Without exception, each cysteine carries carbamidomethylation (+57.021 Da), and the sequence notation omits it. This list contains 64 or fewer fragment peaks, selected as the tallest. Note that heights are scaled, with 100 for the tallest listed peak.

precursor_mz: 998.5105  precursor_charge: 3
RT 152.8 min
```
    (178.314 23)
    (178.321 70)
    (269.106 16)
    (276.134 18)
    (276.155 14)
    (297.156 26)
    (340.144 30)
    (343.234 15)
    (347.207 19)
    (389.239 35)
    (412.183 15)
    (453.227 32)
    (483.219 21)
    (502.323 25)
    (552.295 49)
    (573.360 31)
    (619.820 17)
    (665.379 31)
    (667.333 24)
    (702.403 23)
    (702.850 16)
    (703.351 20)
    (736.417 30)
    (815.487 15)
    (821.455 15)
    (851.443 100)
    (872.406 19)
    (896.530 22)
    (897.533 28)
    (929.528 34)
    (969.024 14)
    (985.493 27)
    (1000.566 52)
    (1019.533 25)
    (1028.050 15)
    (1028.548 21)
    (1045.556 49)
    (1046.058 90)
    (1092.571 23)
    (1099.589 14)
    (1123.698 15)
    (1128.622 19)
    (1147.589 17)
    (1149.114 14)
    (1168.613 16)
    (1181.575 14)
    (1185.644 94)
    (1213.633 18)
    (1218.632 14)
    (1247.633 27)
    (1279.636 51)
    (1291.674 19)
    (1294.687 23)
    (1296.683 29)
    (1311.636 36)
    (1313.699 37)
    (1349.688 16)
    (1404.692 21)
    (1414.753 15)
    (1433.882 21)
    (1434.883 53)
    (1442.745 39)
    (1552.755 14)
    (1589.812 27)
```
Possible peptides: {"MHAIVLADPAQADAFEQGQANLEALLEK": "99%"}
Elemental formula: C131H209N35O43S | Calculated monoisotopic mass: 2992.4964 Da | Matched intensity: 54% | Cleavages seen: 24 of 27 | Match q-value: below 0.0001 | Order not shown by the fragments: M1-H2, P9-A10, E27-K28
Ion assignments: 269.106 b2+ | 276.155 y2+ | 297.156 PAQ internal | 340.144 b3+ | 389.239 y3+ | 412.183 DPAQ internal | 453.227 b4+ | 483.219 PAQAD internal | 502.323 y4+ | 552.295 b5+ | 573.360 y5+ | 665.379 b6+ | 667.333 b13++ | 702.403 y6+ | 702.850 b14++ | 703.351 b14++ isotope | 736.417 b7+ | 815.487 y7+ | 851.443 b8+ | 929.528 y8+ | 1000.566 y9+ | 1019.533 b10+ | 1128.622 y10+ | 1147.589 b11+ | 1168.613 y11-NH3+ | 1185.644 y11+ | 1218.632 b12+ | 1296.683 y12-NH3+ | 1313.699 y12+ | 1404.692 b14+ | 1442.745 y13+ | 1589.812 y14+

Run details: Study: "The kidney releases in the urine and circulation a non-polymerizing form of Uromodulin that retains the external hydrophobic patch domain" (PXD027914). Recorded for this sample: organism: Homo sapiens; method: Orbitrap Fusion Lumos, trypsin digest, EThcD. Digestion of the proteins employed trypsin. Precursor fragmentation: HCD.